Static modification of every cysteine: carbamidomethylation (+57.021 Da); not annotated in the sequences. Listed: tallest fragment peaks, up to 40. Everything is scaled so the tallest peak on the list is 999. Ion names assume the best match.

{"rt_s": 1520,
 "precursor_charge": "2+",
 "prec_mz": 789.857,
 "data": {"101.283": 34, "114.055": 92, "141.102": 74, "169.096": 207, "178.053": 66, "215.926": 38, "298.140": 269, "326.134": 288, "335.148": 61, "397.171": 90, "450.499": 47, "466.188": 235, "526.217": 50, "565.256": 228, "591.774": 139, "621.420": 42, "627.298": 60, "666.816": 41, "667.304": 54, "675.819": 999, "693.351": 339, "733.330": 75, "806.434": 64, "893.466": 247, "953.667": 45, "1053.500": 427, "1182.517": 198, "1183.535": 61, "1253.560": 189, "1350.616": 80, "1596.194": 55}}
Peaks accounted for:
675.819  y11++
1053.500  y8
693.351  y5
326.134  b3
298.140  a3
893.466  y7
466.188  y3
565.256  y4
169.096  PA internal
591.774  y9++
114.055  b1
397.171  b4
1350.616  y11
733.330  y12++
141.102  PA-CO internal
806.434  y6
335.148  y2
627.298  y10++
667.304  y11-NH3++
526.217  b5
666.816  y11-H2O++
Leading candidate: [+42.0106]-ADPAECSIKVMCR
Estimated confidence: near certain
Modifications: acetylation on the N-terminus; Calculated monoisotopic mass: 1577.7000 Da; Intensity explained: 84%; Protein: Kinesin heavy chain isoform 5C (KIF5C, O60282); Neutral mass: 1577.699 Da

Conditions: Species: Homo sapiens. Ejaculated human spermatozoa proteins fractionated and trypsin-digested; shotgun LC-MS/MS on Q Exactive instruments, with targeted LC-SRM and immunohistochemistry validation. Recorded for this sample: material: ejaculated spermatozoa. Digestion was done with trypsin. Method used for fragmentation: HCD.